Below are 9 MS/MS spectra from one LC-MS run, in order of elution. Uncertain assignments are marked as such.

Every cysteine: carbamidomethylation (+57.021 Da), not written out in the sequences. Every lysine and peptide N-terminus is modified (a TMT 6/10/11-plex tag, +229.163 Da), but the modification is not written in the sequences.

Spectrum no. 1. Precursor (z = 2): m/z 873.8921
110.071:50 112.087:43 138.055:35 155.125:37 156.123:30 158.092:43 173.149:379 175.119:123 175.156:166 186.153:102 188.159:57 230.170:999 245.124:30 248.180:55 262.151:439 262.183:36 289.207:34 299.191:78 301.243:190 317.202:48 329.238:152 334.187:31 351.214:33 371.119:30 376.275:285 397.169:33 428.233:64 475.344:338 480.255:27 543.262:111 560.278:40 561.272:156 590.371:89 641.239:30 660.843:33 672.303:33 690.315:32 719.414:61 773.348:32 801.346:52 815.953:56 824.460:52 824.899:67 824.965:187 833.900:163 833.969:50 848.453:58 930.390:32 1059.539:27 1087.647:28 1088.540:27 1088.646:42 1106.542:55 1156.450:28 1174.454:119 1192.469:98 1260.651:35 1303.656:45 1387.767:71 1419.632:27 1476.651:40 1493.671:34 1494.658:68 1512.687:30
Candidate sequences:
  S(ph)EDEEEEDVK 0.99
Elemental formula: C63[13C]8H114N13[15N]2O33P
Precursor neutral mass: 1745.770 Da
Ions assigned:
376.28 → y1
475.34 → y2
590.37 → y3
719.41 → y4
848.45 → y5
1106.54 → y7
397.17 → b1
641.24 → b3
1088.54 → y7-H2O
428.23 → b2-H3PO4
543.26 → b3-H3PO4
672.30 → b4-H3PO4
801.35 → b5-H3PO4
930.39 → b6-H3PO4
1174.45 → b8-H3PO4
824.90 → precursor-H3PO4++
230.17 → cleaved tag

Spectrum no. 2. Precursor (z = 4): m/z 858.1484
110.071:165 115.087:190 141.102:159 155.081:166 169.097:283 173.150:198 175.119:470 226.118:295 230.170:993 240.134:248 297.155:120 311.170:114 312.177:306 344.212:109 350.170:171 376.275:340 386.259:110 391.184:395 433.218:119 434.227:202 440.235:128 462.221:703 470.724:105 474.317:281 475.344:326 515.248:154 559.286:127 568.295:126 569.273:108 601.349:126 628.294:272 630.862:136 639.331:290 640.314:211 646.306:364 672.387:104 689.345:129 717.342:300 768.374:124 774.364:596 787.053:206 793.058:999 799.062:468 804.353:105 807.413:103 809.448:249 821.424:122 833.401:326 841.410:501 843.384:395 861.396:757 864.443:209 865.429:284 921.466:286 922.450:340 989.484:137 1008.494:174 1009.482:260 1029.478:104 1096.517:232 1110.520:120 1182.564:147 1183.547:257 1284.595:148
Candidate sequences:
  CAPS(ph)AGSPAAAVGRESPGAAATSSSGPQ(deam)AQQHR 0.65
  CAPS(ph)AGSPAAAVGRESPGAAATSSSGPQAQ(deam)QHR 0.25
Precursor neutral mass: 3428.564 Da
Ions assigned (top candidate):
175.12 → y1
312.18 → y2
440.24 → y3
568.30 → y4
639.33 → y5
768.37 → y6
865.43 → y7
433.22 → y7++
922.45 → y8
1009.48 → y9
1096.52 → y10
1183.55 → y11
1284.60 → y12
861.40 → y18-NH3++
1029.48 → b20-NH3++
226.12 → PGA internal
240.13 → PAA internal
297.16 → PGAA internal
311.17 → PAAA internal
110.07 → imm(H)
230.17 → cleaved tag

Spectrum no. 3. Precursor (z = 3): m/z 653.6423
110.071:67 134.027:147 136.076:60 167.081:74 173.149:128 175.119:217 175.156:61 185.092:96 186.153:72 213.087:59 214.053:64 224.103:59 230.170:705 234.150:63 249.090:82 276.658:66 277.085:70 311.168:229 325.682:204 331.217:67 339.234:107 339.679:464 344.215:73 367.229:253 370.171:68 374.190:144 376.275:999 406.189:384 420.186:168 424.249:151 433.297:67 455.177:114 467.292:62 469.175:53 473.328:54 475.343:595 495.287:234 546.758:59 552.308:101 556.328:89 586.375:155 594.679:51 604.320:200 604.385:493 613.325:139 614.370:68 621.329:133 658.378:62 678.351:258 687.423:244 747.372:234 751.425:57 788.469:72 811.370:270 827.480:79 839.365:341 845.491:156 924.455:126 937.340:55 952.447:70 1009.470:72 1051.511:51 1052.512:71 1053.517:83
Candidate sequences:
  HGAGS(ph)GCLGTM(ox)EVK via the M+1 peak 0.85
Elemental formula: C72[13C]8H135N20[15N]2O28PS2
Precursor neutral mass: 1957.905 Da (M+1 peak)
Ions assigned:
376.28 → y1
475.34 → y2
604.39 → y3
751.43 → y4
367.23 → b1
424.25 → b2
495.29 → b3
552.31 → b4
276.66 → b4++
586.38 → y3-H2O
687.42 → y4-CH4SO
788.47 → y5-CH4SO
845.49 → y6-CH4SO
747.37 → y13-H3PO4++
621.33 → b5-H3PO4
311.17 → b5-H3PO4++
678.35 → b6-H3PO4
339.68 → b6-H3PO4++
339.23 → a1
467.29 → a3
249.09 → TM(ox) internal
277.09 → M(ox)E internal
110.07 → imm(H)
230.17 → cleaved tag

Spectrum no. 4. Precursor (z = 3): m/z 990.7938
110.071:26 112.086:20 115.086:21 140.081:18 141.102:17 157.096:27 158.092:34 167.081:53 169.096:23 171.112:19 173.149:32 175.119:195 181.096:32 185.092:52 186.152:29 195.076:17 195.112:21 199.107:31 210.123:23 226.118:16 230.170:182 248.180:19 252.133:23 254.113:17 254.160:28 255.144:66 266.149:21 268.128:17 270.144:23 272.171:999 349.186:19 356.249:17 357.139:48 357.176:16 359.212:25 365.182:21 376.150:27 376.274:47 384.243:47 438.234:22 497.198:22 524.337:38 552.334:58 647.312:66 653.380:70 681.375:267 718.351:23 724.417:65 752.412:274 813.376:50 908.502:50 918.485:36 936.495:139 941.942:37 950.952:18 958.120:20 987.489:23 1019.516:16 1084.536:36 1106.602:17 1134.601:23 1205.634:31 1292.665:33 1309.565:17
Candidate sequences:
  PGPAEAPSPTASPSGDAS(ph)PPATAPYDPR 0.80
  PGPAEAPSPTASPS(ph)GDASPPATAPYDPR 0.15
These differ only in where the modification sits.
Precursor neutral mass: 2969.360 Da
Ions assigned (top candidate):
175.12 → y1
272.17 → y2
647.31 → y5
718.35 → y6
987.49 → y9
1084.54 → y10
384.24 → b2
552.33 → b4
681.38 → b5
752.41 → b6
936.50 → b8
1134.60 → b10
1205.63 → b11
1292.67 → b12
158.09 → y1-NH3
254.16 → y2-H2O
255.14 → y2-NH3
918.49 → b8-H2O
356.25 → a2
524.34 → a4
653.38 → a5
724.42 → a6
908.50 → a8
1106.60 → a10
141.10 → PA-CO internal
157.10 → PS-CO internal
167.08 → PS-H2O internal
169.10 → PA internal
171.11 → PT-CO internal
181.10 → PT-H2O internal
185.09 → PS internal
195.11 → PP internal
199.11 → PT internal
226.12 → GPA internal
252.13 → PTA-H2O internal
266.15 → PPA internal
270.14 → PTA internal
357.14 → PSGD internal
357.18 → SPTA internal
376.15 → PYD internal
438.23 → PPATA internal
112.09 → imm(R-NH3)
230.17 → cleaved tag

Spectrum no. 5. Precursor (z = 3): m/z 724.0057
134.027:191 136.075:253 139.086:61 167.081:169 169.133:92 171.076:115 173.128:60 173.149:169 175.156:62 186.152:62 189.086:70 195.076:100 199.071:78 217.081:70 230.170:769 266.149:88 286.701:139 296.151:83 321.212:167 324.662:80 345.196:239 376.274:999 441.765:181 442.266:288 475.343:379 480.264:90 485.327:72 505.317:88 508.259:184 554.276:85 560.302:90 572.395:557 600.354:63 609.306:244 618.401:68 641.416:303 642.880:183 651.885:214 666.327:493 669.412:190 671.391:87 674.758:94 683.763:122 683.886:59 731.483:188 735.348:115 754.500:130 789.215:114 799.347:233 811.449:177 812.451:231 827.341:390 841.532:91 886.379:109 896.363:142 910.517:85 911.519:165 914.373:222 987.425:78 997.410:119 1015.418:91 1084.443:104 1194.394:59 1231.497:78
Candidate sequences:
  DYTGCSTSESLS(ph)PVK via the M+1 peak 0.85
Elemental formula: C83[13C]8H148N19[15N]2O35PS
Precursor neutral mass: 2168.995 Da (M+1 peak)
Ions assigned:
376.27 → y1
475.34 → y2
572.40 → y3
286.70 → y3++
345.20 → b1
508.26 → b2
609.31 → b3
666.33 → b4
641.42 → y4-H3PO4
321.21 → y4-H3PO4++
754.50 → y5-H3PO4
841.53 → y6-H3PO4
480.26 → a2
136.08 → imm(Y)
230.17 → cleaved tag

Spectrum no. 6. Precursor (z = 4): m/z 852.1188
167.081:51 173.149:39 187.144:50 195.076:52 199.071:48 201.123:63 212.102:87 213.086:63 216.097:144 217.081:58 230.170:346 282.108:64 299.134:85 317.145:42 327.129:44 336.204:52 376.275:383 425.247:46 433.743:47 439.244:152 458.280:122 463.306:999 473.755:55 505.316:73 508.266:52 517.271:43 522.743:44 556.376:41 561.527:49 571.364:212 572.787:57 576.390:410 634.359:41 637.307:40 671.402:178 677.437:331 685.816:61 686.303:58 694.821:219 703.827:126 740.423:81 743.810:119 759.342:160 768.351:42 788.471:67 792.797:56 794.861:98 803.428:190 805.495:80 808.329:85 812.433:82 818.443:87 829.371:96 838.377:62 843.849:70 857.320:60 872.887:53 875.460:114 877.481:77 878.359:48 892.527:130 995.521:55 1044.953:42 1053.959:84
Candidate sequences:
  GLRDS(ph)HS(ph)S(ph)EEDEASSQTDLSQTISK 0.98
Elemental formula: C123[13C]8H218N35[15N]2O62P3
Precursor neutral mass: 3404.446 Da
Ions assigned:
376.28 → y1
463.31 → y2
576.39 → y3
677.44 → y4
805.50 → y5
892.53 → y6
556.38 → b3
671.40 → b4
336.20 → b4++
561.53 → b11+++
788.47 → y5-NH3
740.42 → b5-H3PO4
877.48 → b6-H3PO4
439.24 → b6-H3PO4++
522.74 → b7-H3PO4++
792.80 → b11-H3PO4++
857.32 → b12-H3PO4++
199.07 → TD-H2O internal
201.12 → LS internal
216.10 → SQ internal
217.08 → TD internal
299.13 → SQT-H2O internal
317.15 → SQT internal
230.17 → cleaved tag

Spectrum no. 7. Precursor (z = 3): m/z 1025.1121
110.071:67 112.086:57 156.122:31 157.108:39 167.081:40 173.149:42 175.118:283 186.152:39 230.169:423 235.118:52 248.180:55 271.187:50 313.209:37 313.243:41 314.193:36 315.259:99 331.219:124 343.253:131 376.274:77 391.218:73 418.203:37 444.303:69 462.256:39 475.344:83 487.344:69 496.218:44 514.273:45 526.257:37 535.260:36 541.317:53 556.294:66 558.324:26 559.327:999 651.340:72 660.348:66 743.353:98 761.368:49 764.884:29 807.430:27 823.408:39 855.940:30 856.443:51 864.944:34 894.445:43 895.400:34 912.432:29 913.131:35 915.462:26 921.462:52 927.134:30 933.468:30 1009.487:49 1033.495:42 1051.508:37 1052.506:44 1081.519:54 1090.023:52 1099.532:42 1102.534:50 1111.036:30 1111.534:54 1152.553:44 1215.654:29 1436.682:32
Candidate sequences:
  LTDPHRAPS(ph)DTGS(ph)LS(ph)PPWDQDRR 0.35
  LTDPHRAPSDT(ph)GS(ph)LS(ph)PPWDQDRR 0.25
  LTDPHRAPS(ph)DT(ph)GSLS(ph)PPWDQDRR 0.20
These differ only in where the modification sits.
Precursor neutral mass: 3072.314 Da
Ions assigned (top candidate):
175.12 → y1
331.22 → y2
535.26 → y8++
343.25 → b1
444.30 → b2
559.33 → b3
157.11 → y1-H2O
313.21 → y2-H2O
314.19 → y2-NH3
556.29 → y4-H2O
1051.51 → y8-H2O
526.26 → y8-H2O++
541.32 → b3-H2O
651.34 → b10-H3PO4++
315.26 → a1
235.12 → PH internal
391.22 → PHR internal
462.26 → PHRA internal
496.22 → PPWD internal
110.07 → imm(H)
112.09 → imm(R-NH3)
230.17 → cleaved tag
1052.51 → y8-H2O isotope

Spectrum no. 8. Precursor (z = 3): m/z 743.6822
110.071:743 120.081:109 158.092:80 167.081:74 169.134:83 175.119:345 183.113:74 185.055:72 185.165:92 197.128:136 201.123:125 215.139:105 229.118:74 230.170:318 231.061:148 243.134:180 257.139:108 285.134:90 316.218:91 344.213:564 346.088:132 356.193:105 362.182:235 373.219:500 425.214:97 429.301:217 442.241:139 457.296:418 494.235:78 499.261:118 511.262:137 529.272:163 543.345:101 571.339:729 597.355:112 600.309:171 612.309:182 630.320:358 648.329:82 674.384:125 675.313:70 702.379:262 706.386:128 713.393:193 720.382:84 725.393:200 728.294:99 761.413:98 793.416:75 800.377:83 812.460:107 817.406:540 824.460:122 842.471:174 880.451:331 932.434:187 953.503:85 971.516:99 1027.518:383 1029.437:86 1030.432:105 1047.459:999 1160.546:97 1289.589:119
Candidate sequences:
  NINMDN(deam)DLEVLTS(ph)SPTR 0.90
Elemental formula: C86[13C]4H151N23[15N]O37PS
Precursor neutral mass: 2228.025 Da
Ions assigned:
175.12 → y1
373.22 → y3
728.29 → y6
344.21 → b1
457.30 → b2
571.34 → b3
702.38 → b4
817.41 → b5
932.43 → b6
1047.46 → b7
1160.55 → b8
1289.59 → b9
158.09 → y1-NH3
356.19 → y3-NH3
442.24 → y4-H2O
529.27 → y5-H3PO4
630.32 → y6-H3PO4
842.47 → y8-H3PO4
971.52 → y9-H3PO4
800.38 → b5-NH3
1030.43 → b7-NH3
316.22 → a1
429.30 → a2
543.35 → a3
674.38 → a4
197.13 → LT-H2O internal
201.12 → DL-CO internal
215.14 → LT internal
229.12 → DL internal
231.06 → DN(deam) internal
243.13 → LE internal
346.09 → DN(deam)D internal
230.17 → cleaved tag

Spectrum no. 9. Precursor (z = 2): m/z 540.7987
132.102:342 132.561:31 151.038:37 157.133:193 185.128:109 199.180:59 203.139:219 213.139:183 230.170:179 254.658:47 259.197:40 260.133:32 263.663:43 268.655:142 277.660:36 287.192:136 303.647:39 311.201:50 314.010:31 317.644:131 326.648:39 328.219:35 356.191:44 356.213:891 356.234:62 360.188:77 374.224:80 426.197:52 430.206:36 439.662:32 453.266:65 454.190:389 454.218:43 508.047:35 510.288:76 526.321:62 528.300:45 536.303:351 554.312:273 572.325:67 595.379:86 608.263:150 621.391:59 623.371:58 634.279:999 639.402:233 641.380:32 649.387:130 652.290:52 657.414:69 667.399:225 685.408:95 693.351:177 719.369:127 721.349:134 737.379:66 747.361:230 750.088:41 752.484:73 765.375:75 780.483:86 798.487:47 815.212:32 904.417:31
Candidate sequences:
  GS(ph)PTLLAL 0.99
Elemental formula: C43[13C]4H83N9[15N]O16P
Precursor neutral mass: 1079.583 Da
Ions assigned:
132.10 → y1
203.14 → y2
287.19 → b1
454.19 → b2
652.29 → b4
765.38 → b5
185.13 → y2-H2O
356.21 → b2-H3PO4
453.27 → b3-H3PO4
554.31 → b4-H3PO4
634.28 → b4-H2O
667.40 → b5-H3PO4
747.36 → b5-H2O
780.48 → b6-H3PO4
259.20 → a1
426.20 → a2
737.38 → a5
230.17 → cleaved tag

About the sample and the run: The sample comes from Homo sapiens. Digest: trypsin. Acquired on Q Exactive.